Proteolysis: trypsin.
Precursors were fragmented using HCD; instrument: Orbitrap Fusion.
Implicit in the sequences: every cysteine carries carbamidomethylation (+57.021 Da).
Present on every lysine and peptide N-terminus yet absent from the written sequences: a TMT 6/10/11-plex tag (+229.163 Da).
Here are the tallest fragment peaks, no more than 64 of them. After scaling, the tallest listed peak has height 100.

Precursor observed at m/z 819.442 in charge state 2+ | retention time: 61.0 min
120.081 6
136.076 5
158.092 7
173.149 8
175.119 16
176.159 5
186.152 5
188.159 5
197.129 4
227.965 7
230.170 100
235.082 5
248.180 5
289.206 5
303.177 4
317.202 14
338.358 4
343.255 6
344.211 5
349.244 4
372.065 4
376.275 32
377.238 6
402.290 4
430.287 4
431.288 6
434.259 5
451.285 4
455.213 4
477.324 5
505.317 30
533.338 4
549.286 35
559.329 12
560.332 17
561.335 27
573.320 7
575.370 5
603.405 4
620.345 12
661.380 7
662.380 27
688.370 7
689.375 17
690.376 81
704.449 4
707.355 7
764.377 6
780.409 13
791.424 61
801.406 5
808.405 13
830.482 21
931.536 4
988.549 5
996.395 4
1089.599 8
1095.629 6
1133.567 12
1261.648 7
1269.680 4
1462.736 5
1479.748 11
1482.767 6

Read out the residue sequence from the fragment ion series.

The precursor sits at m/z 819.442 with charge 2+, so the neutral mass is 1636.869 Da.

From the C-terminus, the y series, with water plus one proton (19.018) as its origin:
y1 376.275: +357.257 = K(+229.16)
y2 505.317: +129.042 = E
y3 620.345: +115.028 = D
y5 830.482: +210.137 = a gap (could be L/I + P, in either order)
y6 931.536: +101.054 = T
y7 988.549: +57.013 = G
y8 1089.599: +101.050 = T
y10 1261.648: +172.049 = a gap (could be D + G, in either order)
Gap between the last y ion and the whole peptide (MH+): 376.23 = F with the terminal +229.16

For the b series, read from the N-terminus and start from a proton (1.007):
b1 377.238: +376.231 = F with the terminal +229.16
b2 434.259: +57.021 = G
b3 549.286: +115.027 = D
b5 707.355: +158.069 = a gap (could be A + S, or G + T, in either order)
b6 808.405: +101.050 = T
b? 1133.567: +325.162 = a gap (residues unknown)
Mass difference, last b ion to MH+ minus H2O: 486.30 = a gap (could be E + K(+229.16), in either order)

Together the steps give FGDTGT<gap 210.137>DEK, with each open stretch written as its mass.

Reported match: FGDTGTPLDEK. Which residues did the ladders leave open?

PL weighs 210.137, for the gap of 210.137.
Total: 1636.871 Da calculated, 1636.869 Da from the precursor.

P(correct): 0.99
Labelled peaks:
* 120.081 = imm(F)
* 230.170 = whole tag
* 349.244 = a1
* 376.275 = y1
* 377.238 = b1
* 434.259 = b2
* 455.213 = PLDE internal
* 505.317 = y2
* 549.286 = b3
* 620.345 = y3
* 707.355 = b5
* 780.409 = a6
* 808.405 = b6
* 830.482 = y5
* 931.536 = y6
* 988.549 = y7
* 1089.599 = y8
* 1133.567 = b9
* 1261.648 = y10